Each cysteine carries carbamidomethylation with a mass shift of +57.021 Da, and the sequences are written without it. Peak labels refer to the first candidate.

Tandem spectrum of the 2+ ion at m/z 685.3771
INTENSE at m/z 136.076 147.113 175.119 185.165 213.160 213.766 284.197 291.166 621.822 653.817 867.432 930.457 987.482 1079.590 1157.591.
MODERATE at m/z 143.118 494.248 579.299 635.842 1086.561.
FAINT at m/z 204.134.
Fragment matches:
| m/z | ion |
|---|---|
| 147.113 | y1 |
| 204.134 | y2 |
| 291.166 | y3 |
| 930.457 | y9 |
| 987.482 | y10 |
| 494.248 | y10²⁺ |
| 1086.561 | y11 |
| 1157.591 | y12 |
| 579.299 | y12²⁺ |
| 635.842 | y13²⁺ |
| 213.160 | b2 |
| 284.197 | b3 |
| 1079.590 | b11 |
| 185.165 | a2 |
Proposed sequence: VLAVGPGRVDDSGK (99%)
Modified residues: none
Chemical formula: C58H100N18O20
Cleavages seen: 8 of 13
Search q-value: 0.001
Observed mass: 1368.740 Da

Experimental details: Recorded for this sample: organism: Homo sapiens (ancient); material: dental calculus; extract: demineralized, SP3 protein extraction. The proteins had been digested by trypsin. Run on Q Exactive.